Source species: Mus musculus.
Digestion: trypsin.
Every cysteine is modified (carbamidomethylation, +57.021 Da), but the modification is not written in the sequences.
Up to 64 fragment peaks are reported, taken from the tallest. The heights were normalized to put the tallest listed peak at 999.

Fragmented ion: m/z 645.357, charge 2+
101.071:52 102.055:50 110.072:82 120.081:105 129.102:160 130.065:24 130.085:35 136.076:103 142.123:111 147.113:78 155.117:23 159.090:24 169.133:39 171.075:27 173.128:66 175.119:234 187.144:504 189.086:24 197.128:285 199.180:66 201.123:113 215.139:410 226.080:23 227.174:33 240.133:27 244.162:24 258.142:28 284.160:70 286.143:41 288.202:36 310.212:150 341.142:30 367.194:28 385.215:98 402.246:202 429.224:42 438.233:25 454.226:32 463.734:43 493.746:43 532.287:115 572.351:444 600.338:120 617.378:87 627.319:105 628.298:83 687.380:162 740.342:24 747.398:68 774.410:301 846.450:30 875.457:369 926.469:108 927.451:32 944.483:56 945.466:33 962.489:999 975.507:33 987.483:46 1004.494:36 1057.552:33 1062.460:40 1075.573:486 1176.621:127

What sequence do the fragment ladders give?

A precursor at m/z 645.357 with charge 2+ means a neutral mass of 1288.699 Da.

y-ion ladder, read starting at the C-terminus, from H2O plus a proton (19.018):
y1 175.119: +156.101 = R
y2 288.202: +113.083 = L/I
y3 402.246: +114.044 = N
y5 572.351: +170.105 = maybe A + V, or G + L/I; order not shown
y6 687.380: +115.029 = D
y7 774.410: +87.030 = S
y8 875.457: +101.047 = T
y9 962.489: +87.032 = S
y10 1075.573: +113.084 = L/I
y11 1176.621: +101.048 = T
End of the y ladder to MH+: 113.09 = L/I

Sequence with mass gaps: LTLSTSD{170.105}NLR. Any L could be I.

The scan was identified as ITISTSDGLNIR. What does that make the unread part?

- GL: calculated 170.106, observed 170.105
Whole peptide: calculated 1288.699 Da, measured 1288.699.

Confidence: confident
Ions assigned: int ST-H2O 171.08 | int IS-CO 173.13 | y1 175.12 | a2 187.14 | int ST 189.09 | b2-H2O 197.13 | int IS 201.12 | b2 215.14 | y2 288.20 | b3-H2O 310.21 | y3-NH3 385.22 | y3 402.25 | y8-H2O++ 429.22 | y8++ 438.23 | y5 572.35 | y6 687.38 | y7 774.41 | y8 875.46 | y9-H2O 944.48 | y9-NH3 945.47 | y9 962.49 | y10 1075.57 | y11 1176.62